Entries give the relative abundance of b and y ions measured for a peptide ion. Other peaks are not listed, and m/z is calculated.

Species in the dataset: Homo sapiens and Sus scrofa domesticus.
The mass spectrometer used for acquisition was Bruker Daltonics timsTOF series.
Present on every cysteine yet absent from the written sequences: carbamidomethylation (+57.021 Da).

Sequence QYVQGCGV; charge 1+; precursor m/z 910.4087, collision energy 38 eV
335.138 41 y3
392.160 48 y4
519.256 67 b4
520.218 39 y5
619.287 100 y6
736.308 22 b6

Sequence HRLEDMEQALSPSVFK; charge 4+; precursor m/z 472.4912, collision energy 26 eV
326.164 100 b5++
391.684 82 b6++
456.206 75 b7++
555.753 87 b9++
577.334 78 y5
651.321 54 b5
664.366 87 y6
777.451 34 y7
782.361 87 b6
911.404 71 b7
1039.463 48 b8
1110.500 38 b9

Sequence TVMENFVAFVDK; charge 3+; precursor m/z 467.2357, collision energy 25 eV
201.123 1 b2
254.642 4 y4++
262.140 28 y2
332.164 8 b3
339.695 4 y6++
361.208 24 y3
461.206 4 b4
508.277 38 y4
575.249 21 b5
579.314 100 y5
600.292 4 y10++
678.382 33 y6
722.318 21 b6
821.386 3 b7
825.451 8 y7
892.423 2 b8
939.493 7 y8
1068.536 4 y9
1199.577 2 y10

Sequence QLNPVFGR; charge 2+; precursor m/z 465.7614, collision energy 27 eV
232.140 33 y2
356.193 60 b3
379.209 51 y3
478.277 71 y4
575.330 100 y5
689.373 99 y6
699.382 45 b6
802.457 34 y7

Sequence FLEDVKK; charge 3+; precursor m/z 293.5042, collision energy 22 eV
261.160 100 b2
275.208 39 y2
374.276 75 y3
489.303 97 y4
618.346 73 y5

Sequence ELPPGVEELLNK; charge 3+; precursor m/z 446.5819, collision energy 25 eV
261.156 100 y2
374.240 49 y3
487.324 49 y4
494.261 50 b5
499.779 48 y9++
548.306 73 y10++
593.329 34 b6
616.366 53 y5
722.372 37 b7
745.409 31 y6
901.499 24 y8
964.499 13 b9
998.552 36 y9

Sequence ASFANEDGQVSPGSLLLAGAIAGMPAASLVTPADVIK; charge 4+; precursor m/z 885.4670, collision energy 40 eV
491.225 52 b5
620.267 50 b6
641.374 100 y13++
642.382 71 y6
735.294 64 b7
735.405 60 y15++
743.430 42 y7
770.924 78 y16++
842.498 9 y8
920.374 47 b9
955.582 54 y9
1019.443 9 b10
1042.614 47 y10
1113.651 33 y11
1184.688 50 y12
1281.741 18 y13
1540.840 24 y16

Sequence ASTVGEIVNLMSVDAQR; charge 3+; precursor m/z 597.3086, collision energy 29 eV
374.215 76 y3
489.242 47 y4
517.258 36 y9++
588.310 100 y5
658.341 56 b7
675.342 57 y6
716.367 53 y13++
757.409 32 b8
806.383 76 y7
871.452 42 b9
1033.510 43 y9
1132.578 37 y10

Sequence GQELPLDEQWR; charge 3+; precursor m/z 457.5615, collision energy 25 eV
315.130 56 b3
361.198 52 y2
367.167 62 y5++
428.214 33 b4
489.257 49 y3
525.267 53 b5
528.777 98 y8++
618.299 53 y4
733.326 100 y5
943.463 28 y7

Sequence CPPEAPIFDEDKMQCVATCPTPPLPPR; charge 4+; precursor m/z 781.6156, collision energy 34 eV
338.711 51 y6++
369.224 45 y3
437.761 52 y8++
555.223 41 b5
579.361 48 y5
676.414 71 y6
765.360 21 b7
777.462 24 y7
829.863 37 b14++
874.515 45 y8
912.428 16 b8
1034.545 9 y9
1106.513 61 y19++
1125.470 100 b19++
1135.593 30 y10
1206.630 42 y11

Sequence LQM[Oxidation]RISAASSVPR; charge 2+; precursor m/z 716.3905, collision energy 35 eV
272.172 62 y2
371.240 64 y3
389.185 46 b3
616.341 70 y6
658.370 93 b5
687.378 80 y7
774.410 44 y8
1061.541 100 b10
1160.609 65 b11

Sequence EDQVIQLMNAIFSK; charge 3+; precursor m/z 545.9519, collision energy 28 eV
373.135 71 b3
381.213 68 y3
472.204 57 b4
494.297 78 y4
565.334 53 y5
585.288 63 b5
679.377 84 y6
696.389 52 y12++
713.346 64 b6
810.418 100 y7
826.430 42 b7
923.502 44 y8
1051.560 51 y9
1142.551 9 b10

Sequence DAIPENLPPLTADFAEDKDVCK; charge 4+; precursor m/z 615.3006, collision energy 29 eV
397.208 36 b4
521.239 13 y4
556.258 32 y9++
613.772 37 y10++
640.294 31 b6
649.290 54 y11++
649.334 28 y5
699.814 40 y12++
753.378 75 b7
764.361 17 y6
804.882 100 y14++
853.409 34 y15++
893.403 28 y7
909.951 57 y16++
966.972 29 y17++
1080.020 40 y19++
1226.536 18 y10

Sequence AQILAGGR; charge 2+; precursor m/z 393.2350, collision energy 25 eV
289.162 19 y3
313.187 25 b3
360.199 43 y4
473.283 41 y5
586.367 100 y6
714.426 15 y7